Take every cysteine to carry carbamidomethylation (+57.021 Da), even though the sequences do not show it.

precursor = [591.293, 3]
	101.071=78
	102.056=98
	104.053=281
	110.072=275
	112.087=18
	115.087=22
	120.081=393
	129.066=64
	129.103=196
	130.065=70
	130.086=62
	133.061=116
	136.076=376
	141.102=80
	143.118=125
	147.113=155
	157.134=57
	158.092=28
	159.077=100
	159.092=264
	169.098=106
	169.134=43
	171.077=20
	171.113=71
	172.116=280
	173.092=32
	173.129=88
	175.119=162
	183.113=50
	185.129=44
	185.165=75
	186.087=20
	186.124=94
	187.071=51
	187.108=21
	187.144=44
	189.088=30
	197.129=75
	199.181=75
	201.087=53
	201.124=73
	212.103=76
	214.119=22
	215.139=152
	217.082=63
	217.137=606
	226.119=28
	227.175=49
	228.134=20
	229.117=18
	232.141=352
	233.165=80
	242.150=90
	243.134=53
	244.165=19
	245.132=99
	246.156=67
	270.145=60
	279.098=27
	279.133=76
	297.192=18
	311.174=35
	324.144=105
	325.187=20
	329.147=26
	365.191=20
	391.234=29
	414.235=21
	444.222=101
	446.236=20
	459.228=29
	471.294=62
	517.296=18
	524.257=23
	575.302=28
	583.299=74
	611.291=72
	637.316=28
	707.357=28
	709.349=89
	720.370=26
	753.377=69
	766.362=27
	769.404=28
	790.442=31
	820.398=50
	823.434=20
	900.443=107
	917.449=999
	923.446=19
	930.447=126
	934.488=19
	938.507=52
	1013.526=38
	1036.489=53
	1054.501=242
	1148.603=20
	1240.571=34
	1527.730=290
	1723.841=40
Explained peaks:
- 175.119: y1 +R
- 232.141: y2 +G
- 444.222: y4 +PD
- 820.398: y7 +NVY
- 917.449: y8 +P
- 459.228: y8^2+
- 1054.501: y9 +H
- 1240.571: y10 +W
- 1527.730: y13 +SSI
- 245.132: b2 +ML
- 583.299: b10^2+
- 158.092: y1-NH3
- 1036.489: y9-H2O
- 217.137: a2
- 173.129: int LS-CO
- 183.113: int LS-H2O
- 186.124: int NV-CO
- 201.124: int LS
- 212.103: int PN
- 214.119: int NV
- 311.174: int PNV
- 324.144: int WH
- 104.053: M immonium
- 110.072: H immonium
- 112.087: R-NH3 immonium
- 136.076: Y immonium
- 159.092: W immonium
Assignment: MLSSIWHPNVYPDGR (confidence 0.99)
Elemental formula: C80H118N22O22S; Bonds covered: 9 of 14; Observed mass: 1770.857 Da

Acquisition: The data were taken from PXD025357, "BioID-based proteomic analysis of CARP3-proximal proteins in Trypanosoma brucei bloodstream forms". organism=Trypanosoma brucei. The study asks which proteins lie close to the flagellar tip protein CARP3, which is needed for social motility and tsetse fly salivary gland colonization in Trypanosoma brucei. Recorded for this sample: material: cells; time: bloodstream form. The proteins underwent trypsin digestion. Instrument | Q Exactive. Fragment m/z values are singly charged equivalents where a charge could be assigned, and as recorded otherwise.